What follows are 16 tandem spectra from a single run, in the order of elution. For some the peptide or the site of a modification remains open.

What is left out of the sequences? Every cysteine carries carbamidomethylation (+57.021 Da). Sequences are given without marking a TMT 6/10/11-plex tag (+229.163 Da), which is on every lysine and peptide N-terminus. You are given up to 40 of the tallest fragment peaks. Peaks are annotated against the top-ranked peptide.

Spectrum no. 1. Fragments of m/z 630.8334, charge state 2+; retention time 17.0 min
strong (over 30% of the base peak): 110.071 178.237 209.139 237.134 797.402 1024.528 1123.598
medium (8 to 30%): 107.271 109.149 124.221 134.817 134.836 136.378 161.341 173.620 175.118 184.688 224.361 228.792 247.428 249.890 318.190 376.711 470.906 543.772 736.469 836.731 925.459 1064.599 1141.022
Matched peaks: nothing assigned
Assignment: none found
Observed mass: 1259.652 Da

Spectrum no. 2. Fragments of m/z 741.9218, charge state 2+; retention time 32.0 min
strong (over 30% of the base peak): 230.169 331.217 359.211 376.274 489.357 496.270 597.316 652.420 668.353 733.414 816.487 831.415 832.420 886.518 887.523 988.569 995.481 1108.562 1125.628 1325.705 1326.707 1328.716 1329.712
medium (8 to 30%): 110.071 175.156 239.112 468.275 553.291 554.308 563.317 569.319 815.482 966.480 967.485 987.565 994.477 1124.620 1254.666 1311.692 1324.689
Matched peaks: nothing assigned
Assignment: unassigned
Observed mass: 1481.829 Da

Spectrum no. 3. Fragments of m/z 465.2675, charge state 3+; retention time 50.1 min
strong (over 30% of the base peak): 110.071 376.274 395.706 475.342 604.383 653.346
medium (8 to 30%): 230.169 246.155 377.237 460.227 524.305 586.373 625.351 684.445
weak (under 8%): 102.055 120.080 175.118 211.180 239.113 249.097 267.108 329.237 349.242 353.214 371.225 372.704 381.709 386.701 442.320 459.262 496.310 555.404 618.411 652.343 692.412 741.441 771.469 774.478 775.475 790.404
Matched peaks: nothing assigned
Assignment: none found
Observed mass: 1392.781 Da

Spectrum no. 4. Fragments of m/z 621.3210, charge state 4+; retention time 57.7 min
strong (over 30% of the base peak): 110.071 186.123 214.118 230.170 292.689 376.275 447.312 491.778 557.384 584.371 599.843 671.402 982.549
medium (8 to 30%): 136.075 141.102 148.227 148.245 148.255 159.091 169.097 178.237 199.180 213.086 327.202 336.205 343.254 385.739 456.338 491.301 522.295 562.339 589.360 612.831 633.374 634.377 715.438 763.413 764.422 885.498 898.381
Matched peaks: nothing assigned
Assignment: unknown
Observed mass: 2481.255 Da

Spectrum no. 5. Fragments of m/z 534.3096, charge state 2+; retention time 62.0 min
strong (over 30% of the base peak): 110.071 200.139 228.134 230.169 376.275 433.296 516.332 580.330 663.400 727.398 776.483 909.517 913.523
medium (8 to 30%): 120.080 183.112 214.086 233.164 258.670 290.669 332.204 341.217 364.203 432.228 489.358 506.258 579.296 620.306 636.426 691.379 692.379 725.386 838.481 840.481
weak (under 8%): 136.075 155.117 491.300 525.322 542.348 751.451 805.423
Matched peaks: nothing assigned
Assignment: no peptide assigned
Observed mass: 1066.605 Da

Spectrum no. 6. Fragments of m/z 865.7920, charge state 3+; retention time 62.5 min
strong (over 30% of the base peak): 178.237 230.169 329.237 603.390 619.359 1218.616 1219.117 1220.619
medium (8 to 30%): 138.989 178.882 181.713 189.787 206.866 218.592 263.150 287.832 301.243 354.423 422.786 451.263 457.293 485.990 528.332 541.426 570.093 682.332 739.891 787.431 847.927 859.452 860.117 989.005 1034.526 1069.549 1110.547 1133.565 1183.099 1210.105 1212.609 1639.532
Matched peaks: nothing assigned
Assignment: no peptide assigned
Observed mass: 2594.354 Da

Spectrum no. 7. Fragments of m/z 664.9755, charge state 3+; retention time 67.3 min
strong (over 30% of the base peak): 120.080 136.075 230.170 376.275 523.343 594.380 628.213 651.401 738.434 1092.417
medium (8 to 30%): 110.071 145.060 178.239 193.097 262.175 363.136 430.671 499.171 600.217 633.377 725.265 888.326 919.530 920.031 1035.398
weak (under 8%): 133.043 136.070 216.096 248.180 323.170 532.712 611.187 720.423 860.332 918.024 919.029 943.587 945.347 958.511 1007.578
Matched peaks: nothing assigned
Assignment: unidentified
Observed mass: 1991.905 Da

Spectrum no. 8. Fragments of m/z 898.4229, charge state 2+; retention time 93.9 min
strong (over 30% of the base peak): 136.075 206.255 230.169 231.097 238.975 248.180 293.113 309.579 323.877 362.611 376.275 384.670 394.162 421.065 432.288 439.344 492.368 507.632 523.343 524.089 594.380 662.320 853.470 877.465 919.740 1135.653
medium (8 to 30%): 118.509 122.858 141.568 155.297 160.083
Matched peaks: nothing assigned
Assignment: none found
Observed mass: 1794.831 Da

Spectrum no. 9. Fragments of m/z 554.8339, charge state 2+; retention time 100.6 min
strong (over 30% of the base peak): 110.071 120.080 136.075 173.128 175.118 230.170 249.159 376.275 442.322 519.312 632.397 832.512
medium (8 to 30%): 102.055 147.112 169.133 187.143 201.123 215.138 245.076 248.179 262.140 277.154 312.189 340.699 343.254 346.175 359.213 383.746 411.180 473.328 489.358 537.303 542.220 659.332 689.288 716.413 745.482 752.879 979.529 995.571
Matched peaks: nothing assigned
Assignment: not identified
Observed mass: 1107.653 Da

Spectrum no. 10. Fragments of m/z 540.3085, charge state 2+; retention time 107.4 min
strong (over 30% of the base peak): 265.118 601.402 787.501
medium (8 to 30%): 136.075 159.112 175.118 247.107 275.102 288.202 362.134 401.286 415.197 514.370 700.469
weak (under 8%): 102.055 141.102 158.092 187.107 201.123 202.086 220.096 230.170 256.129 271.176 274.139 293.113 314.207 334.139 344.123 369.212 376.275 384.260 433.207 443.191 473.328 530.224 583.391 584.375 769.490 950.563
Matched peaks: nothing assigned
Assignment: unidentified
Observed mass: 1078.602 Da

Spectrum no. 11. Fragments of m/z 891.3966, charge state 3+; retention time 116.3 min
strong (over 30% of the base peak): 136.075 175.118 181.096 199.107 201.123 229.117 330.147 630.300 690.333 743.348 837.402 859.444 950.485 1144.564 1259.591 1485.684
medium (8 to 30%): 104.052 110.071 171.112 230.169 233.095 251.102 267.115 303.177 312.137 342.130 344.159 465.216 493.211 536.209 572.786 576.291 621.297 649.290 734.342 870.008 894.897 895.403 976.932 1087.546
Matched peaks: nothing assigned
Assignment: no peptide assigned
Observed mass: 2671.168 Da

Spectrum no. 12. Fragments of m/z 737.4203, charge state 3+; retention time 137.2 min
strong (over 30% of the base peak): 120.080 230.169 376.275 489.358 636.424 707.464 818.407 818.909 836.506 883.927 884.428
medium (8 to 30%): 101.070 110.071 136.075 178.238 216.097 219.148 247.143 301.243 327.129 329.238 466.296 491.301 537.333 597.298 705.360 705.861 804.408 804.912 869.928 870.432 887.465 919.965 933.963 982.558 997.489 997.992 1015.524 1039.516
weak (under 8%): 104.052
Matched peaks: nothing assigned
Assignment: none found
Observed mass: 2209.239 Da

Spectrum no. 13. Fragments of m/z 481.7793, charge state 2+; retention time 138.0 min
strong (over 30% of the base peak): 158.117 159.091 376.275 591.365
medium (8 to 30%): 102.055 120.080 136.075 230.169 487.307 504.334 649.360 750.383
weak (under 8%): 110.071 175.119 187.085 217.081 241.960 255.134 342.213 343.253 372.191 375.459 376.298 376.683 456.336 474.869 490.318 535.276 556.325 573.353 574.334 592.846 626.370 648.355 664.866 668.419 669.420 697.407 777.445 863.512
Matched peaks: nothing assigned
Assignment: no reliable match
Observed mass: 961.544 Da

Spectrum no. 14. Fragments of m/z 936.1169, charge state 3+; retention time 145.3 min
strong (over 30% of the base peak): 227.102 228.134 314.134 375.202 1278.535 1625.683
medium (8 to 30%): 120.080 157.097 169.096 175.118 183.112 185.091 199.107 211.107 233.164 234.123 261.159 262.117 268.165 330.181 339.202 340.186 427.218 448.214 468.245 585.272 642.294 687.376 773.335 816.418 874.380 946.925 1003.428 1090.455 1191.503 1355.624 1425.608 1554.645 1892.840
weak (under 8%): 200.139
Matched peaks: nothing assigned
Assignment: no confident match
Observed mass: 2805.329 Da

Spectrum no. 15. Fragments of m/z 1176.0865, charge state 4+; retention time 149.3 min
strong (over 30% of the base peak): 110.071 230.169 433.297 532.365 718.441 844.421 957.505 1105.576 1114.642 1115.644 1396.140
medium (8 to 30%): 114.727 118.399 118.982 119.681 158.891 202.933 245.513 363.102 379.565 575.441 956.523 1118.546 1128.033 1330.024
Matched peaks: 433.297 [y2 +GK], 532.365 [y3 +V], 718.441 [y4 +W], 1114.642 [y8], 956.523 [y15^2], 844.421 [b6], 957.505 [b7 +I], 110.071 [Imm-H], 230.169 [tag ion], 1115.644 [y8 iso1]
Assignment: AEDEGIICVEGMAGGAVHIDYNCVPSVIYTHPEVAWVGK
Chance of being right: 0.60
Also possible: none of these, 0.40
Observed mass: 4700.317 Da

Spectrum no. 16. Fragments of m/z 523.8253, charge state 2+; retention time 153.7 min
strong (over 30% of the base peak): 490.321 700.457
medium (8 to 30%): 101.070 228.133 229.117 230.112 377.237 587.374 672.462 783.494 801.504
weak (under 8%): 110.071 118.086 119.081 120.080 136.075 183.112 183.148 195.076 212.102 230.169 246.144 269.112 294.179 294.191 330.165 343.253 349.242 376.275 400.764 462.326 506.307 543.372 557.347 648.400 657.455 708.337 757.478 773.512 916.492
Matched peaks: nothing assigned
Assignment: no confident match
Observed mass: 1045.636 Da

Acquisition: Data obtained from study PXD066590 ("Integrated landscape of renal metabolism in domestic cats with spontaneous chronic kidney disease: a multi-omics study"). The sample analysed here came from Felis catus. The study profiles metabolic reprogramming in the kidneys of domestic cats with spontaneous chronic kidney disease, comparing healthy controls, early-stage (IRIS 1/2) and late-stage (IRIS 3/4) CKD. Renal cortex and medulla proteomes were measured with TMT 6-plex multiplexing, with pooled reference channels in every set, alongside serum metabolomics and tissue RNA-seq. The enzyme used for digestion was trypsin. The peptides were measured on Orbitrap Fusion Lumos.